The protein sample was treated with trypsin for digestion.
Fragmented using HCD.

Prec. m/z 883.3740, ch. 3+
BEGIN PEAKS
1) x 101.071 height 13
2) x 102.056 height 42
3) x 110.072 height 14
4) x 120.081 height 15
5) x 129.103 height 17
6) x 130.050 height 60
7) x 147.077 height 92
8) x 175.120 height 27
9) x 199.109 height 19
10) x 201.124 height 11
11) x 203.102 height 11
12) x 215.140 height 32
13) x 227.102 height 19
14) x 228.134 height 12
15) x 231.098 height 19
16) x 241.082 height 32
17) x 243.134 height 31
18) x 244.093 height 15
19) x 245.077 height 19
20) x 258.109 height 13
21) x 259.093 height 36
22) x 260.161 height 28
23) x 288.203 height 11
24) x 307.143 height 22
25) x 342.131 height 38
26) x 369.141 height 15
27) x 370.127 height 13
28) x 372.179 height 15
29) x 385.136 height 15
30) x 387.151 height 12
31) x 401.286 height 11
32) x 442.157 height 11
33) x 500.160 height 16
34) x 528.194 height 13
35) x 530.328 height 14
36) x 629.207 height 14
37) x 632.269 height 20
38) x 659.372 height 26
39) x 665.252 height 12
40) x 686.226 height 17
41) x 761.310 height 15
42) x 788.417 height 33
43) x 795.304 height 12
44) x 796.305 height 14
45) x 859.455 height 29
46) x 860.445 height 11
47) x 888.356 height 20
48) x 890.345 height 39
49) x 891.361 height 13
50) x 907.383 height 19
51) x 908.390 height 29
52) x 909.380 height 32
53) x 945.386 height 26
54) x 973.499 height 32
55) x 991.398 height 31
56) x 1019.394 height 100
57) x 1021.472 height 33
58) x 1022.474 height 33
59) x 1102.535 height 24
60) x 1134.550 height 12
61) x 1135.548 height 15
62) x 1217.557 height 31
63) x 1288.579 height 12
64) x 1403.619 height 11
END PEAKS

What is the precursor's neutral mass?
By the relation M = (m/z − 1.00728) × 3, M is 2647.100 Da.

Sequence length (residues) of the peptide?
The peptide is 23 residues long.

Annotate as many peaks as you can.
175.120,y1
288.203,y2
401.286,y3
530.328,y4
659.372,y5
788.417,y6
859.455,y7
973.499,y8
1102.535,y9
1217.557,y10
1288.579,y11
1403.619,y12
632.269,b6
761.310,b7
890.345,b8
1019.394,b9
991.398,a9
342.131,internal-PED
372.179,internal-EEL
528.194,internal-PEDAD
102.056,immonium E

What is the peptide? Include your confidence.
SRTGDDEEEPEDADENAEEELLR - 0.99